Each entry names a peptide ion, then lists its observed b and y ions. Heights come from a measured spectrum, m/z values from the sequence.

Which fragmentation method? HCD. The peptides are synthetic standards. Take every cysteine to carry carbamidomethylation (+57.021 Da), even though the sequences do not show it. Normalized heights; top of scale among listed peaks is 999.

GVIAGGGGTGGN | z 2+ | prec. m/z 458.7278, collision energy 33
mz:133.061 int:999 = y1
mz:270.181 int:629 = b3
mz:157.097 int:270 = b2
mz:190.082 int:210 = y2
mz:247.104 int:170 = y3
mz:576.237 int:160 = y8
mz:647.274 int:120 = y9
mz:348.151 int:110 = y4
mz:341.218 int:90 = b4
mz:462.194 int:70 = y6
mz:519.216 int:70 = y7
mz:405.173 int:40 = y5
mz:398.240 int:30 = b5
mz:727.373 int:30 = b10

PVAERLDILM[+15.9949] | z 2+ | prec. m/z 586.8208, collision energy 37
mz:781.420 int:999 = b7
mz:894.504 int:400 = b8
mz:166.053 int:390 = y1
mz:976.513 int:330 = y8
mz:391.214 int:210 = b7 2+
mz:279.137 int:120 = y2
mz:1007.588 int:120 = b9
mz:1075.582 int:120 = y9
mz:197.128 int:100 = b2
mz:553.309 int:50 = b5
mz:268.166 int:30 = b3
mz:905.476 int:30 = y7
mz:447.756 int:20 = b8 2+
mz:666.393 int:20 = b6
mz:776.433 int:20 = y6

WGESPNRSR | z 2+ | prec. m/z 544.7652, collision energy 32
mz:358.694 int:999 = y6 2+
mz:175.119 int:240 = y1
mz:451.726 int:200 = y8 2+
mz:244.108 int:170 = b2
mz:373.151 int:110 = b3
mz:629.348 int:110 = y5
mz:315.178 int:100 = y5 2+
mz:914.411 int:90 = b8
mz:262.151 int:80 = y2
mz:423.215 int:60 = y7 2+
mz:460.183 int:60 = b4
mz:827.379 int:60 = b7
mz:902.444 int:60 = y8
mz:716.380 int:40 = y6

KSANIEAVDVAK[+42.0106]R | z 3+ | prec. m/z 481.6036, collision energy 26
mz:630.357 int:999 = y5
mz:714.378 int:609 = b7
mz:416.262 int:579 = y3
mz:515.330 int:350 = y4
mz:643.341 int:270 = b6
mz:514.298 int:210 = b5
mz:928.473 int:210 = b9
mz:729.425 int:140 = y6
mz:800.462 int:140 = y7
mz:322.174 int:110 = b6 2+
mz:345.224 int:110 = y2
mz:357.693 int:110 = b7 2+
mz:813.446 int:80 = b8
mz:175.119 int:60 = y1
mz:258.169 int:60 = y4 2+
mz:401.214 int:60 = b4
mz:315.682 int:30 = y5 2+
mz:365.216 int:30 = y6 2+
mz:464.740 int:30 = b9 2+
mz:208.634 int:20 = y3 2+
mz:407.227 int:20 = b8 2+

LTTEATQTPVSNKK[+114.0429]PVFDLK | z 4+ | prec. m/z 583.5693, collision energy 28
mz:743.425 int:999 = y12 2+
mz:645.364 int:200 = y10 2+
mz:495.952 int:190 = y12 3+
mz:793.949 int:190 = y13 2+
mz:260.197 int:170 = y2
mz:718.413 int:140 = y6
mz:215.139 int:130 = b2
mz:694.898 int:90 = y11 2+
mz:745.373 int:70 = b7
mz:944.020 int:70 = y16 2+
mz:516.266 int:50 = b5
mz:147.113 int:40 = y1
mz:857.978 int:40 = y14 2+
mz:908.502 int:40 = y15 2+
mz:522.292 int:30 = y4
mz:572.321 int:30 = y14 3+
mz:617.314 int:30 = b6
mz:706.379 int:30 = y18 3+
mz:960.551 int:30 = y7
mz:375.224 int:20 = y3
mz:445.229 int:20 = b4
mz:529.635 int:20 = y13 3+
mz:601.848 int:20 = y9 2+
mz:846.420 int:20 = b8
mz:1008.542 int:20 = y17 2+
mz:1289.721 int:20 = y10
mz:691.360 int:10 = b18 3+

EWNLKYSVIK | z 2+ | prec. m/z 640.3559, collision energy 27
mz:147.113 int:999 = y1
mz:964.583 int:559 = y8
mz:260.197 int:500 = y2
mz:737.456 int:480 = y6
mz:575.835 int:470 = y9 2+
mz:609.361 int:360 = y5
mz:430.172 int:320 = b3
mz:482.795 int:280 = y8 2+
mz:1020.515 int:270 = b8
mz:850.540 int:230 = y7
mz:510.761 int:200 = b8 2+
mz:316.129 int:190 = b2
mz:1133.599 int:160 = b9
mz:446.297 int:140 = y4
mz:567.303 int:120 = b9 2+
mz:543.256 int:100 = b4
mz:921.446 int:100 = b7
mz:834.414 int:80 = b6

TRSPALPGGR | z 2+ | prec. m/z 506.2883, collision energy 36
mz:754.421 int:999 = y8
mz:667.389 int:979 = y7
mz:626.362 int:809 = b6
mz:386.215 int:789 = y4
mz:258.156 int:380 = b2
mz:175.119 int:340 = y1
mz:499.299 int:210 = y5
mz:513.278 int:200 = b5
mz:345.188 int:190 = b3
mz:570.336 int:180 = y6
mz:837.458 int:150 = b9
mz:334.198 int:140 = y7 2+
mz:455.764 int:140 = y9 2+
mz:377.714 int:70 = y8 2+
mz:780.436 int:60 = b8
mz:232.140 int:20 = y2
mz:289.162 int:20 = y3

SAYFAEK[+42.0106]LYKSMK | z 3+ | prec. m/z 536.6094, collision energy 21
mz:725.376 int:999 = y11 2+
mz:643.844 int:440 = y10 2+
mz:570.310 int:190 = y9 2+
mz:159.076 int:120 = b2
mz:760.895 int:70 = y12 2+
mz:322.140 int:50 = b3
mz:534.792 int:30 = y8 2+

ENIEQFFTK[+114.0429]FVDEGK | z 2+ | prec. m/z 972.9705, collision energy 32
mz:244.093 int:999 = b2
mz:694.341 int:599 = y6
mz:1184.595 int:569 = y9
mz:1037.526 int:509 = y8
mz:448.204 int:500 = y4
mz:1331.663 int:500 = y10
mz:204.134 int:320 = y2
mz:547.272 int:320 = y5
mz:357.177 int:310 = b3
mz:936.479 int:280 = y7
mz:333.177 int:220 = y3
mz:1459.722 int:210 = y11
mz:1588.764 int:200 = y12
mz:486.219 int:120 = b4
mz:761.346 int:100 = b6
mz:147.113 int:70 = y1
mz:614.278 int:70 = b5
mz:794.886 int:30 = y12 2+
mz:592.801 int:20 = y9 2+
mz:730.364 int:20 = y11 2+
mz:908.415 int:20 = b7
mz:1701.848 int:20 = y13

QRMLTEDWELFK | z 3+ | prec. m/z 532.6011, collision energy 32
mz:837.414 int:999 = y6
mz:529.292 int:919 = b4
mz:294.181 int:839 = y2
mz:536.308 int:739 = y4
mz:147.113 int:669 = y1
mz:722.387 int:619 = y5
mz:407.265 int:579 = y3
mz:416.207 int:500 = b3
mz:874.409 int:450 = b7
mz:630.339 int:410 = b5
mz:966.457 int:410 = y7
mz:285.167 int:340 = b2
mz:759.382 int:240 = b6
mz:208.607 int:200 = b3 2+
mz:204.136 int:160 = y3 2+
mz:1067.504 int:150 = y8
mz:315.673 int:110 = b5 2+
mz:265.149 int:90 = b4 2+
mz:1060.488 int:70 = b8
mz:734.369 int:60 = y11 2+
mz:530.748 int:50 = b8 2+
mz:725.345 int:40 = b11 2+
mz:1180.589 int:40 = y9
mz:1189.531 int:40 = b9